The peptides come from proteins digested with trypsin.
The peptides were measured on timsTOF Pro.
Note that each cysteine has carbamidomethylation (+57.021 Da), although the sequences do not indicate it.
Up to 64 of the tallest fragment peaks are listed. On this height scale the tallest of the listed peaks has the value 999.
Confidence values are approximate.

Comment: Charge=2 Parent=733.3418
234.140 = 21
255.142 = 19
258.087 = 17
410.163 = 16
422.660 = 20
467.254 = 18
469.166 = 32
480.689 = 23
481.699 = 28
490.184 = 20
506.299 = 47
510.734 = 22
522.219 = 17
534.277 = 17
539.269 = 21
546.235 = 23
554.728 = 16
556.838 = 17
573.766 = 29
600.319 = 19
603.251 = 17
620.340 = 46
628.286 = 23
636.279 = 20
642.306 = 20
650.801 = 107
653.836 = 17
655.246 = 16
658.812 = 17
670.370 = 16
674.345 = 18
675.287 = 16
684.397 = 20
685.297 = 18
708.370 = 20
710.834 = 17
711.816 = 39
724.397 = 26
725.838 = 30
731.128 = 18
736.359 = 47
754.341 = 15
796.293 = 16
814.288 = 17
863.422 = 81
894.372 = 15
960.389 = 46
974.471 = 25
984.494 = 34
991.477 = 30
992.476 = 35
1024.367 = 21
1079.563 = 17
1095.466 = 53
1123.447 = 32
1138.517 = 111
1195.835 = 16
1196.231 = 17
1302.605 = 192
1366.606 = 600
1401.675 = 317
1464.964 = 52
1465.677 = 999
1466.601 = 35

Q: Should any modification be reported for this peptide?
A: Modified: yes (oxidation on M4).

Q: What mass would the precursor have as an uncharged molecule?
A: By the relation M = (m/z − 1.00728) × 2, M is 1464.669 Da.

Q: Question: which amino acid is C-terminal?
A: Lysine (K).

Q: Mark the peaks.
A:
* 1465.677 = p
* 1366.606 = y(11)
* 1302.605 = y(11)-CH4SO
* 1138.517 = y(9)
* 863.422 = y(7)
* 506.299 = y(4)
* 620.340 = y(5)
* 960.389 = b(8)
* 992.476 = y(8) 13C
* 1123.447 = b(9)
* 991.477 = y(8)
* 974.471 = y(8)-NH3
* 603.251 = b(5)
* 675.287 = y(11)-NH3(2+)

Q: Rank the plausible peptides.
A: VPMM[Oxidation]QQDNYPVK
Chance of being right: 0.98

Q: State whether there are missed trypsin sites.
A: It has none.